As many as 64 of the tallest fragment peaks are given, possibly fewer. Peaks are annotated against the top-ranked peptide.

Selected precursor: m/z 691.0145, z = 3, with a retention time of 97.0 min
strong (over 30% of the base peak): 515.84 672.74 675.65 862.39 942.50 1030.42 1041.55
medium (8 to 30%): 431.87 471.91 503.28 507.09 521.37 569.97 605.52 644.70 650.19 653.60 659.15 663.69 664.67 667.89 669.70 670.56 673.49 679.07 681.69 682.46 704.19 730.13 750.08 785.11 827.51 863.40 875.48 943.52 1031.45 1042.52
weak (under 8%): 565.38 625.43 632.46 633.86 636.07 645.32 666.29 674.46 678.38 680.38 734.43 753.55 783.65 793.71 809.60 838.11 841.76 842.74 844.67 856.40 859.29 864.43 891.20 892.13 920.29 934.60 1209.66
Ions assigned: [(431.87, "y8++"), (471.91, "b9++"), (503.28, "b4"), (515.84, "y10++"), (521.37, "b10++"), (565.38, "y11++"), (569.97, "b11++"), (605.52, "b12++"), (650.19, "y6"), (785.11, "y16++"), (809.60, "b8-H2O"), (827.51, "b8"), (862.39, "y8"), (863.40, "y8 iso1"), (875.48, "b18-H2O++"), (942.50, "b9"), (1030.42, "y10"), (1031.45, "y10 iso1"), (1041.55, "b10"), (1042.52, "b10 iso1"), (1209.66, "b12")]
Candidate peptides:
1. [+57.0215]-KGFIGPGIDVPAPDMGTGER: 25%
Neutral mass: 2070.022 Da

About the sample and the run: The sample derives from Magallana gigas. The sample: material: gill mitochondria; extract: phosphoprotein-enriched mitochondrial proteins. Digestion: trypsin. Peptide fragmentation: CID. MS2 resolution: low (0.5 m/z tolerance).